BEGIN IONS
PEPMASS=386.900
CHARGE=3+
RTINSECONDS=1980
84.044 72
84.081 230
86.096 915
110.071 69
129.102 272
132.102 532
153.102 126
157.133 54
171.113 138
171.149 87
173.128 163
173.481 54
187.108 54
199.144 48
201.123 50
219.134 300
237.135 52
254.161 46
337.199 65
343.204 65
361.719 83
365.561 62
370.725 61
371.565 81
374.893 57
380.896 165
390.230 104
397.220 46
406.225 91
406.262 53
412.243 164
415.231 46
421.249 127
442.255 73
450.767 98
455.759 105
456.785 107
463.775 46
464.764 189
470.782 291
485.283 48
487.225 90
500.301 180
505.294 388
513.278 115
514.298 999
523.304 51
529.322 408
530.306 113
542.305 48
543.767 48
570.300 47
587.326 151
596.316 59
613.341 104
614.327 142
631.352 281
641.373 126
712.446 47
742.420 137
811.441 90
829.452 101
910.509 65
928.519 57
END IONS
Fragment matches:
b10++	514.298
immonium L/I	86.096
y1	132.102
y10++	529.322
b10-H2O++	505.294
y2	219.134
b9++	470.782
immonium K-NH3	84.081
precursor-H2O+++	380.896
b8-H2O++	412.243
b6	614.327
a2	171.113
b7	742.420
b8++	421.249
int. PRGTTK	641.373
b5	513.278
int. VV-CO	171.149
b3-H2O	337.199
b6-H2O	596.316
int. VS	187.108
y2-H2O	201.123
int. VV	199.144
a5	485.283
int. PR	254.161
Candidates, best first:
1. TPRGTTKVVSI: confident, 99%
Share of listed intensity explained: 60%
Organism: Homo sapiens
Observed mass: 1157.678 Da
Order taken from the database: P2-T5

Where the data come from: The biological source of the sample is Homo sapiens. Conditions of this sample: run type: fraction series; strain: SK-N-MC expressing HLA-A*02:01; material: cells; health: Ewing sarcoma; treatment: interferon gamma; dose: 100 IU/mL; time: 24 h; extract: HLA class I peptides (bb7.2 immunoprecipitation); fraction: 4. Digestion protocol: none (no protease). Instrument: Orbitrap Fusion; fragmentation: HCD.